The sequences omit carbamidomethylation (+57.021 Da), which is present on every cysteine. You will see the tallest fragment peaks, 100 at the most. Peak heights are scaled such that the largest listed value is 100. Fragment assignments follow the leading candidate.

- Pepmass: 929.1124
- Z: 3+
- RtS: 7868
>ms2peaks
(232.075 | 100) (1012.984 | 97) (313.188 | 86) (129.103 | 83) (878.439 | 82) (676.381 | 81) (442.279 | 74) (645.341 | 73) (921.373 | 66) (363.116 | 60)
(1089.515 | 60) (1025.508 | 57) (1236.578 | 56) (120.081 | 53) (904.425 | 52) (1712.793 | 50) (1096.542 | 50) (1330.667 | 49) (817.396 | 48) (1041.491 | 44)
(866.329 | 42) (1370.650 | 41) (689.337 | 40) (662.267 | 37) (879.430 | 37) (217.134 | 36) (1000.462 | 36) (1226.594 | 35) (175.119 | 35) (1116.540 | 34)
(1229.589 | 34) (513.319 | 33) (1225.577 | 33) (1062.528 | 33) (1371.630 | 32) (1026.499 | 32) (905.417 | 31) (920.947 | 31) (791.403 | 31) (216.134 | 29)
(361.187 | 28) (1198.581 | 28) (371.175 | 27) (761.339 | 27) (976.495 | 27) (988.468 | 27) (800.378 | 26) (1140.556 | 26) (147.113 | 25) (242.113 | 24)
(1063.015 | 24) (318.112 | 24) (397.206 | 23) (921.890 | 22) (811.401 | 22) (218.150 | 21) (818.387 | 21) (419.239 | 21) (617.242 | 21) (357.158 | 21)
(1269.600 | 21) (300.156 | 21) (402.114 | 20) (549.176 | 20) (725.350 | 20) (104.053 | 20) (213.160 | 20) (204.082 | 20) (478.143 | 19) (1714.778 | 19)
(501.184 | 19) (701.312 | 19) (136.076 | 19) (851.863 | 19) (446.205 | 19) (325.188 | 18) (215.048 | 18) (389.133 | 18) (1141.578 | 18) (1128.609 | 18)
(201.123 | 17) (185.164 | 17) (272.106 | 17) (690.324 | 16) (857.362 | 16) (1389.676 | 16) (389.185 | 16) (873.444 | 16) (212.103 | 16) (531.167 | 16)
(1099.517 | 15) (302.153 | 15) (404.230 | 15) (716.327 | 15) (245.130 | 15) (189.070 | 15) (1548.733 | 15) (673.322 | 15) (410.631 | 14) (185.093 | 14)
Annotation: y1 +K (147.113), y2 +A (218.150), y3 +W (404.230), y6 +GNN (689.337), y8 +GA (817.396), y9 +S (904.425), y11 +GQ (1089.515), y12 +F (1236.578), y22^2 (1198.581), b3 +SGP (242.113), b4 +F (389.185), b5 +G (446.205), b7 +QV (673.322), b9 +FR (976.495), b13^2 (725.350), b19^2 (1012.984), y1-H2O (129.103), y2-NH3 (201.123), y8-NH3 (800.378), b4-H2O (371.175), a4 (361.187), imm F (120.081)
First choice: SGPFGQVFRPDNFVFGQSGAGNNWAK isolated at M+1
Chance of being right: 90%
Elemental formula: C127H178N36O36

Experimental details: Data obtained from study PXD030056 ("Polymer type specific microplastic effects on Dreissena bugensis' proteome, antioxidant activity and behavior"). The sample material stems from Dreissena rostriformis bugensis. Recorded for this sample: material: digestive gland. The proteins had been digested by trypsin. Spectrometer: Q Exactive HF-X.